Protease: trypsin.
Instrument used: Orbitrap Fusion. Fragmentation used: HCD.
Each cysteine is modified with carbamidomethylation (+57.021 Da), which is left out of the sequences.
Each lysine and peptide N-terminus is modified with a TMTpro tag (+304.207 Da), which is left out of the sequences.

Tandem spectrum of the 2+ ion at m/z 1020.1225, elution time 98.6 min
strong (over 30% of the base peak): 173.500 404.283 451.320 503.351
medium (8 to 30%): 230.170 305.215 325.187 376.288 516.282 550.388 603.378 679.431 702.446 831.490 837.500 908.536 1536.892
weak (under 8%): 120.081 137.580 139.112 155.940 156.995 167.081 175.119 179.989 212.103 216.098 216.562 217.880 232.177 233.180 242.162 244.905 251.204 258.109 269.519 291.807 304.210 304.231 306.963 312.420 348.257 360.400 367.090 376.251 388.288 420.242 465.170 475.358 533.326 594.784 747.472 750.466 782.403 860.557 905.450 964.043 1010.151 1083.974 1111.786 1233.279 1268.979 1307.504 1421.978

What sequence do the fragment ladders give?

The neutral mass is 2038.230 Da for the 2+ precursor at m/z 1020.1225.

y series, C-terminal end first, starting from the mass of water plus a proton (19.018):
y1 451.320: +432.302 = K(+304.21)
y2 550.388: +99.068 = V
y3 679.431: +129.043 = E
y4 750.466: +71.035 = A
y5 837.500: +87.034 = S
y6 908.536: +71.036 = A
y? 1536.892: +628.356 = a gap that this step does not resolve
Step from the last y ion to MH+: 502.35 = possibly V + V, after taking off the terminal +304.21

Starting from a proton (1.007), the b series reads from the N-terminus:
b1 404.283: +403.276 = V with the terminal +304.21
b2 503.351: +99.068 = V
b4 747.472: +244.121 = a gap consistent with F + P, or L/I + M
b5 860.557: +113.085 = L/I

Joining the ladders at b 860.557 and y 908.536: 271.15 = a gap that this step does not resolve

Together the steps give VV[244.121]L[271.15]ASAEVK, with each open stretch written as its mass. L stands for leucine or isoleucine, which have the same mass.

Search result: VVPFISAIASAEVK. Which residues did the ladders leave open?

244.121: PF, 244.121 by calculation
271.15: SAI, 271.153 by calculation
Its calculated mass is 2038.232 Da, and the precursor gives 2038.230.

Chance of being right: 0.99
Fragment assignments: 120.081 -> imm(F) | 305.215 -> intact tag | 376.288 -> a_1 | 404.283 -> b_1 | 451.320 -> y_1 | 475.358 -> a_2 | 503.351 -> b_2 | 516.282 -> int(PFISA) | 550.388 -> y_2 | 679.431 -> y_3 | 747.472 -> b_4 | 750.466 -> y_4 | 837.500 -> y_5 | 860.557 -> b_5 | 908.536 -> y_6 | 1536.892 -> y_12